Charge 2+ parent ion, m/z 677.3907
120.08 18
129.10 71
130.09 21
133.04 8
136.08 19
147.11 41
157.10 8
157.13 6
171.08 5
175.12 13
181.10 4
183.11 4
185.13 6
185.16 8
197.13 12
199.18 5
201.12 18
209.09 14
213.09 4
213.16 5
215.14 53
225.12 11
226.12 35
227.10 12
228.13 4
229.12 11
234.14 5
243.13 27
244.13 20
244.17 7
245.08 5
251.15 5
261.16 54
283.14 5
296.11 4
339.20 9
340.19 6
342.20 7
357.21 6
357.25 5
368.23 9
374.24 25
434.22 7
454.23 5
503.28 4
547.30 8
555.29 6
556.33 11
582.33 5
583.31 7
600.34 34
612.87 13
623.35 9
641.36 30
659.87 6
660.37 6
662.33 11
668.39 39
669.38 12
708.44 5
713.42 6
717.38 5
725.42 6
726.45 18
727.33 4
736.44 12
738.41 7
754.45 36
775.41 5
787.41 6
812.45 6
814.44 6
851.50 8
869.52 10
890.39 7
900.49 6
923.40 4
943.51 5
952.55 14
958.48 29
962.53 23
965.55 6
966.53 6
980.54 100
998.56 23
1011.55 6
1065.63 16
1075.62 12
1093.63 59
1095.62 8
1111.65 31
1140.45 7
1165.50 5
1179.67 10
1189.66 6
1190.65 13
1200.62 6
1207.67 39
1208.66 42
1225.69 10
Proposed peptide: ELIERIPELNK
P(correct): 99%
Precursor mass error: +0.4 ppm
Cleavages seen: 10 of 10
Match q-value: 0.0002
Protein: Transferrin receptor protein 1 (TFRC, P02786)
Position in protein: 575-585
Organism: Homo sapiens
Observed mass: 1352.767 Da
Peak labels:
y1 147.11
y2 261.16
y3 374.24
y4 503.28
y5 600.34
y6 713.42
y6^2 357.21
y7 869.52
y8 998.56
y9 1111.65
y9^2 556.33
y10^2 612.87
b2 243.13
b5 641.36
b6 754.45
b7 851.50
b8 980.54
b9 1093.63
b10 1207.67
y1-H2O 129.10
y1-NH3 130.09
y2-NH3 244.13
y5-H2O 582.33
y5-NH3 583.31
b2-H2O 225.12
b5-H2O 623.35
b6-H2O 736.44
b8-H2O 962.53
b9-H2O 1075.62
b10-H2O 1189.66
b10-NH3 1190.65
a2 215.14
a6 726.45
a8 952.55
a9 1065.63
prec-H2O^2 668.39
internal-PE-H2O 209.09
internal-PE 227.10
internal-LN 228.13
internal-IPE 340.19
internal-PELN 454.23

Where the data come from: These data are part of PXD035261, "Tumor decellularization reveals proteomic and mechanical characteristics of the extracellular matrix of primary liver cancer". The sample derives from Homo sapiens. The peptides result from digestion with trypsin. The instrument in this experiment was Orbitrap Fusion Lumos; ions were fragmented by HCD.